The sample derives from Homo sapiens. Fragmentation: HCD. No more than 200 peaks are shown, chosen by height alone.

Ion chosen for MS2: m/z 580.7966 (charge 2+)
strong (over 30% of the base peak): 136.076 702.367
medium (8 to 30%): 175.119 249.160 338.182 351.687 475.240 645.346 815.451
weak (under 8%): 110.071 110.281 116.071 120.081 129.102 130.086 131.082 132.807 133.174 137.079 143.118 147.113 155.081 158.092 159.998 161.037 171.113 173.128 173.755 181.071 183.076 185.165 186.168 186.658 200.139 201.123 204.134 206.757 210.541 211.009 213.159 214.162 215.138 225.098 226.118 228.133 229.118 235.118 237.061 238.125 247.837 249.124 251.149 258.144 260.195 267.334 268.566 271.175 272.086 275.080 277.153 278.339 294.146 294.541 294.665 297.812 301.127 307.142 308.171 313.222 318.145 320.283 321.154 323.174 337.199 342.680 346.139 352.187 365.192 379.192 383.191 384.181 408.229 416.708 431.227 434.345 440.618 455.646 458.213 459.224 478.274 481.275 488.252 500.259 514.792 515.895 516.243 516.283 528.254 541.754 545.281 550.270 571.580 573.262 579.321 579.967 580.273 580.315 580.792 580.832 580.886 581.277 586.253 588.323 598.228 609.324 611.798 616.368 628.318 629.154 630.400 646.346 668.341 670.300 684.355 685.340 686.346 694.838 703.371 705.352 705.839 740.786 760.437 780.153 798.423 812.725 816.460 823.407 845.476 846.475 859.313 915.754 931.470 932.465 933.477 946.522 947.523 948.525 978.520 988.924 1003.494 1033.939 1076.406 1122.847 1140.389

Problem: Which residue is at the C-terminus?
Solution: It is arginine (R).

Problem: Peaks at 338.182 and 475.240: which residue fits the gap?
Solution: gap=137.058; residue=histidine (H); residue mass=137.059

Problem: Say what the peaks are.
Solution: 175.119 is y1, 338.182 is y2, 475.240 is y3, 588.323 is y4, 645.346 is y5, 323.174 is y5++, 702.367 is y6, 351.687 is y6++, 815.451 is y7, 408.229 is y7++, 978.520 is y8, 183.076 is b2, 346.139 is b3, 459.224 is b4, 516.243 is b5, 573.262 is b6, 823.407 is b8, 158.092 is y1-NH3, 321.154 is y2-NH3, 458.213 is y3-NH3, 628.318 is y5-NH3, 685.340 is y6-NH3, 798.423 is y7-NH3, 668.341 is b7-H2O, 155.081 is a2, 318.145 is a3, 431.227 is a4, 488.252 is a5, 580.792 is precursor++, 143.118 is int. IG-CO, 171.113 is int. IG, 228.133 is int. IGG, 249.160 is int. YI-CO, 251.149 is int. IH, 277.153 is int. YI, 301.127 is int. HY, 308.171 is int. GIH, 365.192 is int. GGIH, 110.071 is H immonium, 136.076 is Y immonium, 137.079 is Y immonium iso1, 352.187 is y6++ iso1, 646.346 is y5 iso1, 686.346 is y6-NH3 iso1, 703.371 is y6 iso1, 816.460 is y7 iso1

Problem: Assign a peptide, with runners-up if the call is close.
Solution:
- [Gln->pyro-Glu]-QAYIGGIHYR - 99%